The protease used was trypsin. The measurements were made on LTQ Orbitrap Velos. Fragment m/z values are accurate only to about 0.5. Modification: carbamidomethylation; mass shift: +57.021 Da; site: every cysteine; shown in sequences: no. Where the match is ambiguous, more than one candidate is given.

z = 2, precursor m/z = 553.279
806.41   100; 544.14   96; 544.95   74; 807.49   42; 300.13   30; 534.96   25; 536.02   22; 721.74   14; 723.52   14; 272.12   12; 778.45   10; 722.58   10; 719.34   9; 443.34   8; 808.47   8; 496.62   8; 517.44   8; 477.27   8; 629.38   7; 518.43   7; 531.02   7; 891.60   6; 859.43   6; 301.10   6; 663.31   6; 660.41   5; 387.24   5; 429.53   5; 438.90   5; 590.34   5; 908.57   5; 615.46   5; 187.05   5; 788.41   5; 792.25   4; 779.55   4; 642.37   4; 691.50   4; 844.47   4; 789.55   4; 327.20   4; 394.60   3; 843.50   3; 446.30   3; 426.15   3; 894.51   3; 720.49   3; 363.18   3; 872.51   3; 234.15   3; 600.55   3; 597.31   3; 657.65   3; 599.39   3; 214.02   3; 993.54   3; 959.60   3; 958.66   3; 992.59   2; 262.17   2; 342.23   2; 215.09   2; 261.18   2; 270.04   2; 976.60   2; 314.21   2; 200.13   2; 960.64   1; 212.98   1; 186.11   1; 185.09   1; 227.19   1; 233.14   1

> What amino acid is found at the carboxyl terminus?
K (lysine).

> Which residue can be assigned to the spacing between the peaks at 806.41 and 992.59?
The separation is 186.18, consistent with tryptophan (W) at residue mass 186.08.

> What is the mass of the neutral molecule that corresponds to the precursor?
1104.543 Da, obtained as 2 × (m/z − 1.00728).

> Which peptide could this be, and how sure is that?
#1 LWSEVQESK (0.99)

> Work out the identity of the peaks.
{"234.15": "y2", "272.12": "a2", "300.13": "b2", "363.18": "y3", "387.24": "b3", "544.14": "p-H2O++", "590.34": "y5", "597.31": "b5-H2O", "615.46": "b5", "719.34": "y6", "720.49": "y6 M+1", "788.41": "y7-H2O", "806.41": "y7", "807.49": "y7 M+1", "872.51": "b7", "959.60": "b8", "960.64": "b8 M+1", "992.59": "y8"}

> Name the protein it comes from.
alpha-D-xyloside xylohydrolase (POPTR_008G120000, A0A2K1ZFW2, Populus trichocarpa), residues 836 to 844; it is shared, with other genes numbering 6.